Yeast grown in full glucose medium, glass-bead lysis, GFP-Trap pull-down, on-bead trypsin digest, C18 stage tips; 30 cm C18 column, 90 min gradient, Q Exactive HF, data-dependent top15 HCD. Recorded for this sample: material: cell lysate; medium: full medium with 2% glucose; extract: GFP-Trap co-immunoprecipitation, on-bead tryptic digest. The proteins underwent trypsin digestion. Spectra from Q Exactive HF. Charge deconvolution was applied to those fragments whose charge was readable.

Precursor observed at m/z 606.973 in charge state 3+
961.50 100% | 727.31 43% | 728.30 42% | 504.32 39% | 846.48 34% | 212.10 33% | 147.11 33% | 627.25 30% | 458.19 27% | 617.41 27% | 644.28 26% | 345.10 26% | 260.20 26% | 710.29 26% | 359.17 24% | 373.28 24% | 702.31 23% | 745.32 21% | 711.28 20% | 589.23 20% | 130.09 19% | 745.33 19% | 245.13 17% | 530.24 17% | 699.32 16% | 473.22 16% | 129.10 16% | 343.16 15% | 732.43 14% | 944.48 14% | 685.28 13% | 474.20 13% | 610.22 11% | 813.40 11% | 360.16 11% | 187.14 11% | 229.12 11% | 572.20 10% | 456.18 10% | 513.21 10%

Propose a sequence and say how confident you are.
- PNFNGNTLDNDIMLIK, 0.99

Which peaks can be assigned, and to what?
147.11 y1
260.20 y2
373.28 y3
187.14 y3^2+
504.32 y4
617.41 y5
732.43 y6
846.48 y7
961.50 y8
212.10 b2
359.17 b3
473.22 b4
530.24 b5
644.28 b6
745.33 b7
129.10 y1-18
130.09 y1-17
944.48 y8-17
513.21 b5-17
627.25 b6-17
727.31 b7-18
728.30 b7-17
229.12 internal LD
245.13 internal IM
343.16 internal LDN
345.10 internal DND
360.16 internal DIM
458.19 internal LDND
474.20 internal NDIM